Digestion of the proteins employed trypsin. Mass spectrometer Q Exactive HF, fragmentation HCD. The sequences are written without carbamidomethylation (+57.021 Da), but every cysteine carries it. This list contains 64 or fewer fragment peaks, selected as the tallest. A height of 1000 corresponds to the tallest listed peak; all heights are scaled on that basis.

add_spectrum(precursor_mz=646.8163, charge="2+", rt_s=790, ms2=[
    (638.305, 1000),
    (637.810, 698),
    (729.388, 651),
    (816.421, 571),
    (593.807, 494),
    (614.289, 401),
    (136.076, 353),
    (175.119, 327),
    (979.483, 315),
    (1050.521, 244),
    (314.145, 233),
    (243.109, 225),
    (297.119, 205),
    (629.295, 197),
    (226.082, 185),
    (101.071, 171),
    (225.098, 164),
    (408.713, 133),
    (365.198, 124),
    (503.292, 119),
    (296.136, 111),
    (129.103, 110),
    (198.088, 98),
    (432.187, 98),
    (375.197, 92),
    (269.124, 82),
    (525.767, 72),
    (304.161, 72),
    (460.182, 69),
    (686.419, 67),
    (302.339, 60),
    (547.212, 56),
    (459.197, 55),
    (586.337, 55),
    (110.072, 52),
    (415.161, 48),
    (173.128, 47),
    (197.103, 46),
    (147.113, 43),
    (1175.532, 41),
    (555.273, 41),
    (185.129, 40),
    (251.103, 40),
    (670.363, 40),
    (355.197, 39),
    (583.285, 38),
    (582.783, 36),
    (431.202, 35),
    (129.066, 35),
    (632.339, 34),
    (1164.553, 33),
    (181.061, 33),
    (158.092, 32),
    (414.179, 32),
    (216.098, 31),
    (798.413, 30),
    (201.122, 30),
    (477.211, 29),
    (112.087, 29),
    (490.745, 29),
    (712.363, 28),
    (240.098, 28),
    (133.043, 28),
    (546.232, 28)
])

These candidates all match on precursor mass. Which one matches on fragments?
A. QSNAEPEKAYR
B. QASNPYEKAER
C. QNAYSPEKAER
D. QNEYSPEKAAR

Choose C, QNAYSPEKAER.

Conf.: 99%
Peak assignments: p-NH3++ 638.305; p-H2O++ 637.810; y6+ 729.388; y7+ 816.421; Y immonium 136.076; y1+ 175.119; y8+ 979.483; y9+ 1050.521; b3+ 314.145; b2+ 243.109; b3-NH3+ 297.119; b2-NH3+ 226.082; a1+ 101.071; b2-H2O+ 225.098; y7++ 408.713; y6++ 365.198; y4+ 503.292; b3-H2O+ 296.136; y3+ 375.197; y9++ 525.767; y2+ 304.161; b4-NH3+ 460.182; b5-NH3+ 547.212; b4-H2O+ 459.197; internal-PEKAE 555.273; internal-YS 251.103; internal-PEK 355.197; y10++ M+1 583.285; y10++ 582.783; y5+ 632.339; y10+ 1164.553; y1-NH3+ 158.092; y7-H2O+ 798.413; b4+ 477.211; R-NH3 immonium 112.087; y6-NH3+ 712.363; b5-H2O+ 546.232